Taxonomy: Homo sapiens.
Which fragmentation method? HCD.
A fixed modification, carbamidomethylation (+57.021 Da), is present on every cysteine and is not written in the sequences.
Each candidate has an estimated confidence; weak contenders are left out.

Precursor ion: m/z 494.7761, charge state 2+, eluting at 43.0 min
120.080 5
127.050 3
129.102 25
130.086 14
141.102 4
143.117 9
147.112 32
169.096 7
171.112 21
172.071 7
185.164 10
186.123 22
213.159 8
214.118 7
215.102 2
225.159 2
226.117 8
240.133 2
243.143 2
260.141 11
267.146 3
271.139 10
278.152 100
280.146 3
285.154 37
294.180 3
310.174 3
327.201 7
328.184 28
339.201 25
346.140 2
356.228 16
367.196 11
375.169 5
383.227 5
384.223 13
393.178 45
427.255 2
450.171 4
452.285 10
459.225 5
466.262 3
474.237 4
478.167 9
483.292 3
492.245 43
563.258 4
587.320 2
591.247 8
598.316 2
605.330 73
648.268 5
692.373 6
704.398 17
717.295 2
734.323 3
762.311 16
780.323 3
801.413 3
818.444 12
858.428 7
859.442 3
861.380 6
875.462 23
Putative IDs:
* LGNVLVDMK (confidence 0.99)
Calculated monoisotopic mass: 987.5423 Da | Error: -4.7 ppm | Explained intensity: 80% | Protein match: Multivesicular body subunit 12B (MVB12B, Q9H7P6) | Species: Homo sapiens | Measured neutral mass: 987.538 Da | Residues whose order the peaks leave open: none
Interpreted peaks:
ion	m/z
y1-H2O	129.102
y1-NH3	130.086
a2	143.117
y1	147.112
b2	171.112
int(GN)	172.071
int(VL-CO)	185.164
int(NV-CO)	186.123
int(VL)	213.159
int(NV)	214.118
int(VD)	215.102
y2-H2O	260.141
b3-H2O	267.146
int(GNV)	271.139
y2	278.152
b3	285.154
int(NVL)	327.201
int(LVD)	328.184
int(VDM)	346.140
a4	356.228
b4-NH3	367.196
y3-H2O	375.169
b4	384.223
y3	393.178
int(VLVD)	427.255
int(LVDM)	459.225
y4-H2O	474.237
y4	492.245
y5-H2O	587.320
y5	605.330
y6	704.398
y7-NH3	801.413
y7	818.444
y8-NH3	858.428
y8	875.462